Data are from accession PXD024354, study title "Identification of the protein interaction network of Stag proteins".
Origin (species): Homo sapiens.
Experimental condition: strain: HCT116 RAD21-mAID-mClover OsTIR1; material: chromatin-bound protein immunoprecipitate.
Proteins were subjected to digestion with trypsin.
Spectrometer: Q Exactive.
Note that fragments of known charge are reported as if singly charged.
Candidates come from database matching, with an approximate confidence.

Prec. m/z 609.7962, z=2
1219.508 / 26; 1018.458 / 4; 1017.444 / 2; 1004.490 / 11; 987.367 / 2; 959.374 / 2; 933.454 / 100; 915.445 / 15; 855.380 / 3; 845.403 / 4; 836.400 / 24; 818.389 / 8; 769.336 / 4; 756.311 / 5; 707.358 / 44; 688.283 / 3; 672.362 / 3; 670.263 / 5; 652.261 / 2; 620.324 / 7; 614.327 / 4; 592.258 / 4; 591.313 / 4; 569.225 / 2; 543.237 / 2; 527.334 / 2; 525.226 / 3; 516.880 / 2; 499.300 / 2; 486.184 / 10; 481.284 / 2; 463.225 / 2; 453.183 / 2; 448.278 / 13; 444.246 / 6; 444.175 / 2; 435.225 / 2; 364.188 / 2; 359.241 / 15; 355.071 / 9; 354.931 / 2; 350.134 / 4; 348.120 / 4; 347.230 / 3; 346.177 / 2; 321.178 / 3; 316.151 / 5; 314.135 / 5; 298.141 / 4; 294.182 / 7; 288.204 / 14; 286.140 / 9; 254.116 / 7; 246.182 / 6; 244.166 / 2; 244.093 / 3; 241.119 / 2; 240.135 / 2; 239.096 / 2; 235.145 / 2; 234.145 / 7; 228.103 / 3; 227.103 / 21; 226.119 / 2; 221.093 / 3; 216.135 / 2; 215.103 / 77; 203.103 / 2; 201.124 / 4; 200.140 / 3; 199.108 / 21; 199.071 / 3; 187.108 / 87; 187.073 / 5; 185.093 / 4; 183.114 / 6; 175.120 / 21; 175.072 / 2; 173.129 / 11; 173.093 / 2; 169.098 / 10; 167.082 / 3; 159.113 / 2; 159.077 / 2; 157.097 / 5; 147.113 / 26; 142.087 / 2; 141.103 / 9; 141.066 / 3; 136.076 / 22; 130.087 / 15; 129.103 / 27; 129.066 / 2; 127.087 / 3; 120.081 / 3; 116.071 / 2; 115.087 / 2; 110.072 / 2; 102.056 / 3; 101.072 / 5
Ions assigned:
147.11 → y_1 +K
246.18 → y_2 +V
347.23 → y_3 +T
448.28 → y_4 +T
620.32 → y_6 +GD
707.36 → y_7 +S
836.40 → y_8 +E
933.45 → y_9 +P
1004.49 → y_10 +A
215.10 → b_2 +DV
286.14 → b_3 +A
129.10 → y_1-H2O
130.09 → y_1-NH3
818.39 → y_8-H2O
915.45 → y_9-H2O
187.11 → a_2
141.10 → AP-CO internal
169.10 → AP internal
173.13 → TV-CO internal
183.11 → TV-H2O internal
185.09 → TT-H2O internal
199.11 → PE-CO internal
201.12 → TV internal
203.10 → TT internal
227.10 → PE internal
298.14 → APE internal
314.14 → PES internal
486.18 → PESGD internal
102.06 → immonium E
Candidates, best first:
* DVAPESGDTTVK (confidence 0.99)
Modified residues: none | Error: +0.2 ppm | Share of listed intensity explained: 66% | Protein: Ribosomal L1 domain-containing protein 1 (RSL1D1, O76021) | Protein positions: 320-331 | Observed mass: 1217.578 Da | Termini: one end was not made by the enzyme